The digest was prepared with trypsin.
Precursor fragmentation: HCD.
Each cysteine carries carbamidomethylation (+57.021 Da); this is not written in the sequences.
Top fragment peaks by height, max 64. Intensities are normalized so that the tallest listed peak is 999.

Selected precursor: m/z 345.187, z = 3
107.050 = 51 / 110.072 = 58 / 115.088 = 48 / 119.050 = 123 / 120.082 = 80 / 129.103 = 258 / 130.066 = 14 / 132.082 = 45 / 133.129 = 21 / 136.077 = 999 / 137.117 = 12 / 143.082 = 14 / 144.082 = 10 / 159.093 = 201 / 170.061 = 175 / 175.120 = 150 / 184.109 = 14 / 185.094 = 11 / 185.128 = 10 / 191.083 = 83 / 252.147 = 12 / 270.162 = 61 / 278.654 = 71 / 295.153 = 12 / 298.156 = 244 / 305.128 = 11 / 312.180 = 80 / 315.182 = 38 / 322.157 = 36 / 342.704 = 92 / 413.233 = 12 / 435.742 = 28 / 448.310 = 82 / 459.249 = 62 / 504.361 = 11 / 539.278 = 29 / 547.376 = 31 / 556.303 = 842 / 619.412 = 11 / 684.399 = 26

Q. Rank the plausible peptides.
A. YWKPFHR
P(correct): 99%

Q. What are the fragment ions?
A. immonium H at 110.072 | immonium F at 120.082 | immonium Y at 136.077 | immonium W at 159.093 | y1 at 175.120 | y4 2+ at 278.654 | y2-NH3 at 295.153 | y2 at 312.180 | int(WK) at 315.182 | a2 at 322.157 | y5 2+ at 342.704 | y6 2+ at 435.742 | y3 at 459.249 | y4-NH3 at 539.278 | y4 at 556.303 | y5 at 684.399

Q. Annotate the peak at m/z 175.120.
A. The identity of the m/z 175.120 peak is y1: the last residue (R), charge 1+.

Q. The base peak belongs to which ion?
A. The peak at m/z 136.077 is assigned to immonium Y, which represents the immonium ion of tyrosine.

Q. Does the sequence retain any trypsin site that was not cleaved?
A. There are none.

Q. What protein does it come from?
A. DNA ligase 4 (LIG4, P49917), residues 525 to 531.